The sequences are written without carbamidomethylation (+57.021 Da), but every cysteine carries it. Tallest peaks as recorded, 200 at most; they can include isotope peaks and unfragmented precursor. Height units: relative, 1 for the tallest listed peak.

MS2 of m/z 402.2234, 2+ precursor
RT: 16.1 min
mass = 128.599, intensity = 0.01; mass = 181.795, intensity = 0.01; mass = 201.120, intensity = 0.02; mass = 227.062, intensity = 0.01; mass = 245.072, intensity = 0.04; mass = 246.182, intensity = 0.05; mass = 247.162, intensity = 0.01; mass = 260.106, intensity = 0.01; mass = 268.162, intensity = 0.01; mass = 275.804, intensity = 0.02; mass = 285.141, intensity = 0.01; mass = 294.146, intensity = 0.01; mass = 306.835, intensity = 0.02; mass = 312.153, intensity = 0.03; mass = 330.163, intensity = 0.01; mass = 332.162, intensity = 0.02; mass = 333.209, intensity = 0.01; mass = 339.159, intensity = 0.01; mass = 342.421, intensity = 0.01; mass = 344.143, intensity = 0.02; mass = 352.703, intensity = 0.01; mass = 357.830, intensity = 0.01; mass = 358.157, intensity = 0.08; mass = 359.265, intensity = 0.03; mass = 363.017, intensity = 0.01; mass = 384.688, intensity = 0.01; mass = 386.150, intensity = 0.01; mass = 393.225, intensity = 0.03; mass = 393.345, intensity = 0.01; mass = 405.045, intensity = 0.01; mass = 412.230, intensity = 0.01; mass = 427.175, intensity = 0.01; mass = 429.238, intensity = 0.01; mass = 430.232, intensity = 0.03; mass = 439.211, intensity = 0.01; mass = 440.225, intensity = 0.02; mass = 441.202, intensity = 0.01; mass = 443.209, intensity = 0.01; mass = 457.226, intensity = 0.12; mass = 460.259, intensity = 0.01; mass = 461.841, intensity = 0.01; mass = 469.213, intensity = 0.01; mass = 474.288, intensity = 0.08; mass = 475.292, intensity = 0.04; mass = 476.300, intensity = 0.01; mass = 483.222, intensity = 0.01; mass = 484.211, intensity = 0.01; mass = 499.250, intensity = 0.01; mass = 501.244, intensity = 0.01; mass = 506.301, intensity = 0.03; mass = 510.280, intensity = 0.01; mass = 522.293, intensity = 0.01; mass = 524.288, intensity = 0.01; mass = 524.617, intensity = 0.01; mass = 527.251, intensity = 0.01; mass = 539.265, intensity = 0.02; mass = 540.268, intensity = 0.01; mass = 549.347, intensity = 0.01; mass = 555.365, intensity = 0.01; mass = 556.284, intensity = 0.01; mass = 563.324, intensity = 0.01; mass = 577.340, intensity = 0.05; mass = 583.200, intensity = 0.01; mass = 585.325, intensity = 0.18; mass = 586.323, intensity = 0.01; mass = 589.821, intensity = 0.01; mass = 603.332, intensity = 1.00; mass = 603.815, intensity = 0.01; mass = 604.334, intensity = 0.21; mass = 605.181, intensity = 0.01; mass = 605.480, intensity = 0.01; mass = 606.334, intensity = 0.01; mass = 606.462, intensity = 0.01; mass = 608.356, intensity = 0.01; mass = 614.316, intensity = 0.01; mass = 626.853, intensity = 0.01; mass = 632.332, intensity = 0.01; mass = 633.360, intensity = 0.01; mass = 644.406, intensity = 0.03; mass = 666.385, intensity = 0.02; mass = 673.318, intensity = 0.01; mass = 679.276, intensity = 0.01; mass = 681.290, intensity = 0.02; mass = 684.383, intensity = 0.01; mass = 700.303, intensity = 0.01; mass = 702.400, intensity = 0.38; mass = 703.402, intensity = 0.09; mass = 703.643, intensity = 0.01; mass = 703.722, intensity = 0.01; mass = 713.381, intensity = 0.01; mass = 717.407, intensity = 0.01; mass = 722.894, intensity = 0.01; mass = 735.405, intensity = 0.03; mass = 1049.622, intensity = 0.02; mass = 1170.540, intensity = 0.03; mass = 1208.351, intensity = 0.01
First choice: TVEDLVK
P(correct): 0.99
Runners-up: -
Chemical formula: C35H62N8O13
Calculated monoisotopic mass: 802.4436 Da
Error: -14.2 ppm
Explained intensity: 74%
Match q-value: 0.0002
Protein match: Protein disulfide-isomerase (PDIGIT_LOCUS11602, A0A9W4UND8)
Position in protein: 449-455
Species: Periconia digitata
Residues the ladder does not order: V6-K7
Annotated peaks:
* 201.120 = b2
* 246.182 = y2
* 312.153 = b3-H2O
* 330.163 = b3
* 344.143 = int. VED
* 358.157 = int. EDL
* 359.265 = y3
* 393.225 = precursor-H2O(2+)
* 427.175 = b4-H2O
* 457.226 = int. VEDL
* 474.288 = y4
* 475.292 = y4 isotope
* 476.300 = y4 2nd isotope
* 585.325 = y5-H2O
* 586.323 = y5-H2O isotope
* 603.332 = y5
* 604.334 = y5 isotope
* 684.383 = y6-H2O
* 702.400 = y6
* 703.402 = y6 isotope

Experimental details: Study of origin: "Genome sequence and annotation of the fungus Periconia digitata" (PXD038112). The sample was taken from Periconia digitata. Recorded for this sample: strain: Y3 (CNCM I-4278); material: mycelium. Enzymatic digestion was performed using trypsin. The mass spectrometer used for acquisition was timsTOF Pro.